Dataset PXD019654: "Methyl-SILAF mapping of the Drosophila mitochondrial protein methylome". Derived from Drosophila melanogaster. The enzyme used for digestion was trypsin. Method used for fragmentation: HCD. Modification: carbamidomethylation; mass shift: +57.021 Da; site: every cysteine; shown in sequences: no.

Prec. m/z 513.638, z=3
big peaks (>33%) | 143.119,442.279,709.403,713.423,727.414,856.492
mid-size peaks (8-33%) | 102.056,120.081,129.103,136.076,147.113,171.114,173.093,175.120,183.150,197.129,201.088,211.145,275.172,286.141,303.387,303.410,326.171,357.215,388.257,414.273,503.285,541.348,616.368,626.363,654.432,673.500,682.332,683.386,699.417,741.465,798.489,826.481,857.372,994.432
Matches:
#1 AREVGLTVPLDLGAK	99%
Elemental formula: C68H119N19O21; Order taken from the database: A1-L6, G13-A14
Marked peaks: 713.423 (y7), 709.403 (b7-H2O), 727.414 (b7), 129.103 (y1-H2O), 798.489 (a8), 388.257 (y4), 503.285 (y5), 626.363 (b6), 326.171 (internal-PLD), 616.368 (y6), 147.113 (y1), 357.215 (y7²⁺), 275.172 (y3), 826.481 (b8), 699.417 (a7), 102.056 (immonium E)
Another precursor seems to contribute: AVDSLVPIGR/2 at m/z 513.80, with 171.114 (b2), 175.120 (y1), 286.141 (b3), 442.279 (y4), 541.348 (y5), 654.432 (y6), 741.465 (y7), 856.492 (y8)